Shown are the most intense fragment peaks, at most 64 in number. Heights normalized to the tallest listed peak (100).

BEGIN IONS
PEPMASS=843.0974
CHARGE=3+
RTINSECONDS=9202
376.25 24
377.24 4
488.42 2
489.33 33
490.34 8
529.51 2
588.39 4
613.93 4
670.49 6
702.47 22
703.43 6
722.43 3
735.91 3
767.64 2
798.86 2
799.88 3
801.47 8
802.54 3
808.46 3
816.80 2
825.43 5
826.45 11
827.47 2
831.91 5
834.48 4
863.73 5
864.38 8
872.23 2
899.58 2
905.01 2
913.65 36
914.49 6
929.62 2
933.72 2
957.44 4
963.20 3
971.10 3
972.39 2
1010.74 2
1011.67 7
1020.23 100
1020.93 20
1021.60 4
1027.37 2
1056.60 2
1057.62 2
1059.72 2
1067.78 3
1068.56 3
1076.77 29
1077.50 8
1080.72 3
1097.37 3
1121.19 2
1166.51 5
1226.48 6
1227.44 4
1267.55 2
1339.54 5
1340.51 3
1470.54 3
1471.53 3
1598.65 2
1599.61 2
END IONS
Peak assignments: 376.25 (y1 +K[TMT6plex]), 489.33 (y2 +L), 588.39 (y3 +V), 702.47 (y4 +N), 801.47 (y5 +V), 929.62 (y6 +Q), 1080.72 (y18++), 826.45 (b9), 1097.37 (b12 +EAA), 1226.48 (b13 +E), 613.93 (b13++), 1339.54 (b14 +L), 670.49 (b14++), 1470.54 (b15 +M), 735.91 (b15++), 1598.65 (b16 +Q), 799.88 (b16++), 913.65 (b18++ +QV), 1020.23 (b20++ +NV), 1076.77 (b21++ +L), 957.44 (y15-H2O++), 1121.19 (y19-H2O++), 377.24 (y1 M+1), 490.34 (y2 M+1), 703.43 (y4 M+1), 802.54 (y5 M+1), 827.47 (b9 M+1), 1227.44 (b13 M+1), 1340.51 (b14 M+1), 1471.53 (b15 M+1), 1599.61 (b16 M+1)
Top candidate: NPGVGNGDDEAAELMQQVNVLK[TMT6plex], 99%
Modified residues: a TMT 6/10/11-plex tag on K22; Formula: C103[13C]4H176N29[15N]O38S; Theoretical neutral mass: 2526.2587 Da; Precursor mass error: +4.6 ppm; Backbone bonds with an ion: 12 of 21; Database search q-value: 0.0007; Source protein: Microtubule-associated protein RP/EB family member 1 (MAPRE1, Q15691); Order not shown by the fragments: N1-V4, G5-D9, E10-A12

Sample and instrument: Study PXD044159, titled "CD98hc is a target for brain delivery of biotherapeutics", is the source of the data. The sample was prepared from Homo sapiens. The proteins had been digested by trypsin. Recorded with CID fragmentation (instrument: Orbitrap Fusion). Fragment masses are of low resolution, good to about 0.5 m/z.